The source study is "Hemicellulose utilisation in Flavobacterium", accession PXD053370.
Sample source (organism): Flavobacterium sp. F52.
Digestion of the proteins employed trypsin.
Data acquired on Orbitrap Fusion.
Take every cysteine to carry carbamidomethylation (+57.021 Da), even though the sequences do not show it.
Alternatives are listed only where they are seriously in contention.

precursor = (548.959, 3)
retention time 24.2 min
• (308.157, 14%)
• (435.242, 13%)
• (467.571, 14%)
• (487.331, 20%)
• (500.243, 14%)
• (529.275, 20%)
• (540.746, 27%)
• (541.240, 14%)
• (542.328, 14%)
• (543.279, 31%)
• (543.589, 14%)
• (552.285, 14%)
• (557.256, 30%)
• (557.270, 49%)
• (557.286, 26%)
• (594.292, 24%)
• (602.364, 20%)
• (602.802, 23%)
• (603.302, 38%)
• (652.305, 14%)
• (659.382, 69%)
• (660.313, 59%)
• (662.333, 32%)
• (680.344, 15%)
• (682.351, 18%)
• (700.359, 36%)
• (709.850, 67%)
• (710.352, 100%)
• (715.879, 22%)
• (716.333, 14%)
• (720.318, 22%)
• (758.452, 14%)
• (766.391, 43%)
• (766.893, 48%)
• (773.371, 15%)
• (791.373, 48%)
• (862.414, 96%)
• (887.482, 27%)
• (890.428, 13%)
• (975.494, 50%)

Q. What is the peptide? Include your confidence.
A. ILVDTQLAEEEKEK
Conf.: 99%

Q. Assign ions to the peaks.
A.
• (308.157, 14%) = unassigned
• (435.242, 13%) = unassigned
• (467.571, 14%) = unassigned
• (487.331, 20%) = unassigned
• (500.243, 14%) = unassigned
• (529.275, 20%) = unassigned
• (540.746, 27%) = unassigned
• (541.240, 14%) = unassigned
• (542.328, 14%) = unassigned
• (543.279, 31%) = parent-17^3+
• (543.589, 14%) = unassigned
• (552.285, 14%) = y_9^2+
• (557.256, 30%) = unassigned
• (557.270, 49%) = unassigned
• (557.286, 26%) = unassigned
• (594.292, 24%) = y_10-17^2+
• (602.364, 20%) = unassigned
• (602.802, 23%) = y_10^2+
• (603.302, 38%) = unassigned
• (652.305, 14%) = unassigned
• (659.382, 69%) = unassigned
• (660.313, 59%) = y_11^2+
• (662.333, 32%) = y_5
• (680.344, 15%) = unassigned
• (682.351, 18%) = unassigned
• (700.359, 36%) = unassigned
• (709.850, 67%) = y_12^2+
• (710.352, 100%) = y_12^2+ iso1
• (715.879, 22%) = unassigned
• (716.333, 14%) = unassigned
• (720.318, 22%) = unassigned
• (758.452, 14%) = unassigned
• (766.391, 43%) = y_13^2+
• (766.893, 48%) = y_13^2+ iso1
• (773.371, 15%) = y_6-18
• (791.373, 48%) = y_6
• (862.414, 96%) = y_7
• (887.482, 27%) = unassigned
• (890.428, 13%) = unassigned
• (975.494, 50%) = y_8

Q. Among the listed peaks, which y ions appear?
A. y5, y6, y7, y8, y9, y10, y11, y12 and y13.

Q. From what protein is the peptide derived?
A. Zn-ribbon protein (NU08_4224, A0A444VSX8, Flavobacterium anhuiense), residues 238 to 251 (not unique: other genes encoding it, 1).

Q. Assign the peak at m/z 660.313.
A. For m/z 660.313, the assignment is y_11^2+: the last 11 residues (DTQLAEEEKEK), charge 2+.

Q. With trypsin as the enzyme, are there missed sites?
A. missed=1; after K12.